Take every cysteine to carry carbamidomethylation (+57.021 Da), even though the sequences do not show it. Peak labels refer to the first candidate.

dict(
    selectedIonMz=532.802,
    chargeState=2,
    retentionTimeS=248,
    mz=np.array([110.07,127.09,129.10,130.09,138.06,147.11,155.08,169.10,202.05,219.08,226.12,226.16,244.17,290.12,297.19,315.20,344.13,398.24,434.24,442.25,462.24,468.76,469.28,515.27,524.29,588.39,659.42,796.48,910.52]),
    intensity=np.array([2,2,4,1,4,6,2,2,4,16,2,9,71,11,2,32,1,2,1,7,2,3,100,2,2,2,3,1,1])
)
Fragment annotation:
147.11	y1 +K
588.39	y5
659.42	y6 +A
796.48	y7 +H
910.52	y8 +N
155.08	b2 +GP
129.10	y1-H2O
130.09	y1-NH3
127.09	a2
524.29	prec-NH3++
110.07	H immonium
Peptide call: GPNHAVVSRK [90%]
Formula: C45H77N17O13; Bond coverage: 5 of 9; Source protein: Serotransferrin (TF, Q29443); Protein positions: 608-617; Observed mass: 1063.589 Da; Order taken from the database: G1-P2, V6-R9

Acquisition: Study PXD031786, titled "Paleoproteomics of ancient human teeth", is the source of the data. Sample origin: Homo sapiens. Experimental condition: material: ancient tooth. Protease: trypsin. Tandem mass spectra were obtained on Orbitrap Exploris 480.